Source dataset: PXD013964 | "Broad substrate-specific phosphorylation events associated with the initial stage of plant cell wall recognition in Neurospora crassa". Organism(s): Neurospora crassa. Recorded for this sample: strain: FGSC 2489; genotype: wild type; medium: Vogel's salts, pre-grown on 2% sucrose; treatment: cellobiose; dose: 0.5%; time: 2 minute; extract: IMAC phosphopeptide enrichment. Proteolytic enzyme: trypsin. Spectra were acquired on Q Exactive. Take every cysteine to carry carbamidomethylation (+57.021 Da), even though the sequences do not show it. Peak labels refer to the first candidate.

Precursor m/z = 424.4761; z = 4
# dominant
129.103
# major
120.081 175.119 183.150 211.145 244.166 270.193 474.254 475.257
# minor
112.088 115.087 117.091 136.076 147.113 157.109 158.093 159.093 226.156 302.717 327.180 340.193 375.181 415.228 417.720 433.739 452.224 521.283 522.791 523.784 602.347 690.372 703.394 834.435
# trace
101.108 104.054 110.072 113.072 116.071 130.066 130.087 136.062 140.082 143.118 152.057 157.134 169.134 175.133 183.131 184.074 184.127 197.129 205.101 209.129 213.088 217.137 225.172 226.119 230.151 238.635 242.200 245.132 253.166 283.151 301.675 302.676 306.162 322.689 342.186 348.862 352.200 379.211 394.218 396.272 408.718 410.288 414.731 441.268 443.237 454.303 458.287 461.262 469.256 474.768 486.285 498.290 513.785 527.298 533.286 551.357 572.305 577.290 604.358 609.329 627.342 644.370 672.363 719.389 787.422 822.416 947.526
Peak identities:
y1+ +K: 147.113
y2+ +P: 244.166
y4+ +PI: 454.303
y5+ +P: 551.357
b2+ +RI: 270.193
b3++ +P: 184.127
b4+ +M: 498.290
b7++ +PRD: 433.739
y1-H2O+: 129.103
y1-NH3+: 130.087
y2-H2O+: 226.156
b2-NH3+: 253.166
b3-H2O++: 175.119
b8-H3PO4++: 475.257
b9-H3PO4++: 523.784
b10-H3PO4++: 572.305
a2+: 242.200
IPM internal: 342.186
imm(K): 101.108
imm(M): 104.054
imm(R-NH3): 112.088
Assignment: RIPMPRDT[Phospho]PPPIPK (prob. 99%)
Chemical formula: C73H124N21O21PS
Error: +0.8 ppm
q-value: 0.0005
Measured neutral mass: 1693.875 Da